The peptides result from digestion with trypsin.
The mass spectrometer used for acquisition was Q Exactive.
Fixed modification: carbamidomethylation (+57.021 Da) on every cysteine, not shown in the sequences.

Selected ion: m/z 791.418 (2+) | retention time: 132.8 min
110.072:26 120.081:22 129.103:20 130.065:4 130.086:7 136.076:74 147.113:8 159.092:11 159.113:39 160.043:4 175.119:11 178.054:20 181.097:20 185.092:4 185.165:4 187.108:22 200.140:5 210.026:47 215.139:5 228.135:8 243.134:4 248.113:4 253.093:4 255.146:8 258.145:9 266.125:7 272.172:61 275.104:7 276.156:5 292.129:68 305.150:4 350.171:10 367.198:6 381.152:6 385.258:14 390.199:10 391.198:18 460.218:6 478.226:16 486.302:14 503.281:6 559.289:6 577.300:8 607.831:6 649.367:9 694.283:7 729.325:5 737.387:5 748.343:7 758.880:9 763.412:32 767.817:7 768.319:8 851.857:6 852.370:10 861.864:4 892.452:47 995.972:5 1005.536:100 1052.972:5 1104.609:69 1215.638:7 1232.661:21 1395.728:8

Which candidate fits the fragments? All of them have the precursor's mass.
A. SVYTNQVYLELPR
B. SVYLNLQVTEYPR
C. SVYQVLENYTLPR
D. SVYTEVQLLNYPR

Candidate C: SVYQVLENYTLPR. How many b and y ions match? 7 for A, 10 for B, 15 for C and 6 for D.

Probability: 0.99
Peak annotations: y1 +R (175.119), y2 +P (272.172), y3 +L (385.258), y4 +T (486.302), y5 +Y (649.367), y6 +N (763.412), y7 +E (892.452), y8 +L (1005.536), y9 +V (1104.609), y10 +Q (1232.661), y11 +Y (1395.728), b2 +SV (187.108), b3 +Y (350.171), b4 +Q (478.226), b5 +V (577.300), y2-NH3 (255.146), y10-NH3 (1215.638), y10-H2O++ (607.831), b4-H2O (460.218), b5-H2O (559.289), a2 (159.113), QV-CO internal (200.140), TL internal (215.139), QV internal (228.135), LE internal (243.134), YQ internal (292.129), VYQ internal (391.198), imm Y (136.076)
Likely also present: AGHDYDGGRDLDDFVSFINEK (3+, m/z 790.69): y1 (147.113), b3 (266.125), y2 (276.156), b4 (381.152), y3 (390.199), y4 (503.281), y6 (737.387)